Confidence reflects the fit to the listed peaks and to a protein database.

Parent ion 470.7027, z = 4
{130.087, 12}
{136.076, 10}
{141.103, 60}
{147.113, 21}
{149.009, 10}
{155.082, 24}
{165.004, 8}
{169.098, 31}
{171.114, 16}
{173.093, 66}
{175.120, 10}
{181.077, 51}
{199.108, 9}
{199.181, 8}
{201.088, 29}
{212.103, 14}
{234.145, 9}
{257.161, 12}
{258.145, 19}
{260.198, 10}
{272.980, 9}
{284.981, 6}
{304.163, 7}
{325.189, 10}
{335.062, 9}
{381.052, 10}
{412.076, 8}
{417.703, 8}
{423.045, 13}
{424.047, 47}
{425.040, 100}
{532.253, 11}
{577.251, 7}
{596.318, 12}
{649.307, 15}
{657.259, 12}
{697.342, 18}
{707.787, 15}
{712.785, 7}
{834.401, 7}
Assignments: y1 147.113, y6 697.342, y7 834.401, y7++ 417.703, y10++ 577.251, y12++ 657.259, y13++ 707.787, b2 201.088, y1-NH3 130.087, y2-H2O 257.161, y2-NH3 258.145, a2 173.093
Sequences that fit:
#1 AEPAPTGCDTCHGNNHQK: good, 90%
Molecular formula: C74H114N26O28S2; Calculated mass: 1878.7737 Da; Precursor neutral mass: 1878.782 Da

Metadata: Species listed for the study: Candidatus Kuenenia stuttgartensis and Candidatus Brocadia sapporoensis. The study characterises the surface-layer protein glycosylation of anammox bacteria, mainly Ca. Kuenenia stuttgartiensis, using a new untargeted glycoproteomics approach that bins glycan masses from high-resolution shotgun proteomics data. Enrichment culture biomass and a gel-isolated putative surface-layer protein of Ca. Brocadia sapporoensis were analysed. Protein digestion was performed with trypsin. Acquired on Q Exactive with HCD.